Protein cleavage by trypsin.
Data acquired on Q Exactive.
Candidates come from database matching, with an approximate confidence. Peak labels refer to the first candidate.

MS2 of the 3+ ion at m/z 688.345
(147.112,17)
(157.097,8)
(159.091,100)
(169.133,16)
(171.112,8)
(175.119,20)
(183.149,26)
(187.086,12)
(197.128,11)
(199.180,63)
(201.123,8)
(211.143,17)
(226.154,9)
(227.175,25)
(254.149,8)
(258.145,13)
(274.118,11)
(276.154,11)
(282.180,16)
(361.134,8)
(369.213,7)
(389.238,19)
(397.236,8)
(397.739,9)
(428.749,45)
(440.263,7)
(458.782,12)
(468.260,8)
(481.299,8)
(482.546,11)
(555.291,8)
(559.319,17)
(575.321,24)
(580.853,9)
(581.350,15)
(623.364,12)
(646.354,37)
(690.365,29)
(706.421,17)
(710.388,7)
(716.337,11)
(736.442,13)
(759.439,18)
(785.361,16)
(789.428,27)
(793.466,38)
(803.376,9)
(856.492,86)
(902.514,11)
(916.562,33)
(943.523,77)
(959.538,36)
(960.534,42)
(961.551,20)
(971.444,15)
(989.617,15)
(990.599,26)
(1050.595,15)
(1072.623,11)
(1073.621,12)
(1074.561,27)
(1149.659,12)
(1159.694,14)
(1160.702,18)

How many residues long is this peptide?
It contains 18 residues.

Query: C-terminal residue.
It is lysine (K).

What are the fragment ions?
ion	m/z
y1	147.112
y2	276.154
y3	389.238
y4	575.321
y5	646.354
y6	759.439
y7	856.492
y7(2+)	428.749
y8	943.523
y9	1074.561
b2	227.175
b8	803.376
y2-18	258.145
b8-18	785.361
b9-18	971.444
a2	199.180
int. LG	171.112
int. PL-28	183.149
int. PL	211.143
int. SW	274.118
int. PLA	282.180
int. GSDT	361.134
int. SPLA	369.213
int. PLAW	468.260
int. PLAWLE	710.388
immonium W	159.091

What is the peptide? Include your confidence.
ILGSDTESWMSPLAWLEK (prob. 99%)
Looks chimeric with: IDLRPVLGEGVPILASFLR, charge 3, m/z 689.08; its peaks: y1 175.119, y6 706.421, y8 916.562, b10 1050.595, b11 1149.659